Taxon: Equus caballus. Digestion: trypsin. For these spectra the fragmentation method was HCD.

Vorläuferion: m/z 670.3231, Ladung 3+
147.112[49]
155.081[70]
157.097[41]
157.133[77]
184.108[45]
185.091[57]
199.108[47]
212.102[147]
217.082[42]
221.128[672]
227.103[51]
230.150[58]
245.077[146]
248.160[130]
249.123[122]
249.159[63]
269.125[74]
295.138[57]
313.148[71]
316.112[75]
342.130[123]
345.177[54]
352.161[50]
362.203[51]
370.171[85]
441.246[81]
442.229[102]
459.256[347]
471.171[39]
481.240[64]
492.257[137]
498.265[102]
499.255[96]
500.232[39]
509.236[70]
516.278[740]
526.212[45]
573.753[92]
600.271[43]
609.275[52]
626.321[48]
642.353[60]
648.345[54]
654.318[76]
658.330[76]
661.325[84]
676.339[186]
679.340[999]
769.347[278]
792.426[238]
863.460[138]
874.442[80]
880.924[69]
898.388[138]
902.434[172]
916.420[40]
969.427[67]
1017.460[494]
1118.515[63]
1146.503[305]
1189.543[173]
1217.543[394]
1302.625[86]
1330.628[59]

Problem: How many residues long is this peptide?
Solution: It contains 18 residues.

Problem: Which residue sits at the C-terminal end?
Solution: Lysine (K)

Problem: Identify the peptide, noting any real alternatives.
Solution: TFSRPSPEDEAIYGPNTK (prob. 0.99)

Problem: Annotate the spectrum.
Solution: y1 at 147.112; y2 at 248.160; y3 at 362.203; y4 at 459.256; y5 at 516.278; y6 at 679.340; y7 at 792.426; y8 at 863.460; y16^2 at 880.924; b2 at 249.123; b4 at 492.257; b6 at 676.339; b8 at 902.434; b9 at 1017.460; b9^2 at 509.236; b10 at 1146.503; b10^2 at 573.753; b11 at 1217.543; b11^2 at 609.275; b12 at 1330.628; y2-H2O at 230.150; y3-NH3 at 345.177; y4-H2O at 441.246; y4-NH3 at 442.229; y5-H2O at 498.265; y5-NH3 at 499.255; y6-H2O at 661.325; b6-H2O at 658.330; b9-H2O^2 at 500.232; b11-H2O^2 at 600.271; a2 at 221.128; a6 at 648.345; a8 at 874.442; a10 at 1118.515; a11 at 1189.543; a12 at 1302.625; GP internal at 155.081; PS-CO internal at 157.097; PN-CO internal at 184.108; PS internal at 185.091; PE-CO internal at 199.108; PN internal at 212.102; ED-CO internal at 217.082; PE internal at 227.103; ED internal at 245.077; GPN internal at 269.125; PNT-H2O internal at 295.138; PNT internal at 313.148; DEA internal at 316.112; PED internal at 342.130; GPNT internal at 370.171; PEDE internal at 471.171; PSPED internal at 526.212

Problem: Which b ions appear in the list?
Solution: b2, b4, b6, b8, b9, b10, b11 and b12.

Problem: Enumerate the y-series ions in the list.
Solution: y1, y2, y3, y4, y5, y6, y7, y8 and y16.

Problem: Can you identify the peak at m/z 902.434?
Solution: The m/z 902.434 peak is b8, meaning the first 8 residues (TFSRPSPE), charge 1+.